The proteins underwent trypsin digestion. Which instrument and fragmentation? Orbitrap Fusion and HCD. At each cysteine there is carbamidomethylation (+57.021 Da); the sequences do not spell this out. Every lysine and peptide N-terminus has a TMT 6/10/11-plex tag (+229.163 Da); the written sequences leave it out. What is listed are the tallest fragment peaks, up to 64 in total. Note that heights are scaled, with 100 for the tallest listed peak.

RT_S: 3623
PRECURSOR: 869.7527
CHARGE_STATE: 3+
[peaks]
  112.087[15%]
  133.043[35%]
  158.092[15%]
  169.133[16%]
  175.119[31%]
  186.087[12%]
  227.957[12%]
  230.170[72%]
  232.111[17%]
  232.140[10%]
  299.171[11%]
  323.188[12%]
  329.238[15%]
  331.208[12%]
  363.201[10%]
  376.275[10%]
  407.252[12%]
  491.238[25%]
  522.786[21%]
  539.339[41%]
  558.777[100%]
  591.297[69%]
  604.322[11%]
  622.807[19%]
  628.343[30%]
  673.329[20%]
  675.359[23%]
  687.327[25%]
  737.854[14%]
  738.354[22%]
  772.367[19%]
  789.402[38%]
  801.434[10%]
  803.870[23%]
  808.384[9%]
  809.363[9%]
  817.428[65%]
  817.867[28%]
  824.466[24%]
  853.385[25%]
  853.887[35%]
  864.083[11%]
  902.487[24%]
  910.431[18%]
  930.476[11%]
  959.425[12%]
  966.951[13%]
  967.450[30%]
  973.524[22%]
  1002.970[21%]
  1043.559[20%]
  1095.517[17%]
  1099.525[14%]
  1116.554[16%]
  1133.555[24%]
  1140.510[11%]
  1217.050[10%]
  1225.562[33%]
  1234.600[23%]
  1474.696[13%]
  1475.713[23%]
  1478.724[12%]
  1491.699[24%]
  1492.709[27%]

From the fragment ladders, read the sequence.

The precursor's neutral mass is 2606.236 Da, given m/z 869.7527 and charge 3+.

With water plus a proton (19.018) as the starting point, the y ladder from the C-terminus reads:
y1 175.119: +156.101 = R
y2 232.140: +57.021 = G
y3 331.208: +99.068 = V
y4 491.238: +160.030 = C(+57.02)
y5 604.322: +113.084 = L/I
y6 675.359: +71.037 = A
y7 789.402: +114.043 = N
y8 902.487: +113.085 = L/I
y9 973.524: +71.037 = A
y10 1133.555: +160.031 = C(+57.02)
y11 1234.600: +101.045 = T
y13 1491.699: +257.099 = maybe A + W, or C(+57.02) + P, or E + Q; order not shown
Remainder from the last y ion to MH+: 1115.54 = a stretch that the mass alone does not identify

The b series is read from the N-terminus and starts from a proton (1.007):
b1 329.238: +328.231 = V with the terminal +229.16
b? 1116.554: +787.316 = a stretch that the mass alone does not identify
b? 1474.696: +358.142 = a stretch that the mass alone does not identify

These steps get as far as V{787.316}{257.099}TCALNALCVGR, leaving the gaps open. Each L may be isoleucine.

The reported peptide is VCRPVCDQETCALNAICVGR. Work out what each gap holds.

C[Carbamidomethyl]RPVC[Carbamidomethyl]D weighs 787.311, for the gap of 787.316.
QE weighs 257.101, for the gap of 257.099.
The whole peptide comes to 2606.239 Da, against 2606.236 measured.

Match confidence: 0.99
Peak identities: y1 at 175.119; y2 at 232.140; y3 at 331.208; y4 at 491.238; y5 at 604.322; y6 at 675.359; y7 at 789.402; y8 at 902.487; y9 at 973.524; y10 at 1133.555; y11 at 1234.600; y13 at 1491.699; y14 2+ at 803.870; b1 at 329.238; b3 2+ at 323.188; b7 at 1116.554; b7 2+ at 558.777; b8 2+ at 622.807; b9 2+ at 687.327; b10 at 1474.696; b10 2+ at 737.854; b11 2+ at 817.867; b12 2+ at 853.385; b14 2+ at 966.951; y1-NH3 at 158.092; b3-NH3 at 628.343; b4-NH3 2+ at 363.201; b5-NH3 at 824.466; b7-NH3 at 1099.525; prec-NH3 3+ at 864.083; int. NA at 186.087; int. ALN at 299.171; imm R-NH3 at 112.087; imm C(cam) at 133.043; whole tag at 230.170; b10 2+ iso1 at 738.354; b12 2+ iso1 at 853.887; b14 2+ iso1 at 967.450; y13 iso1 at 1492.709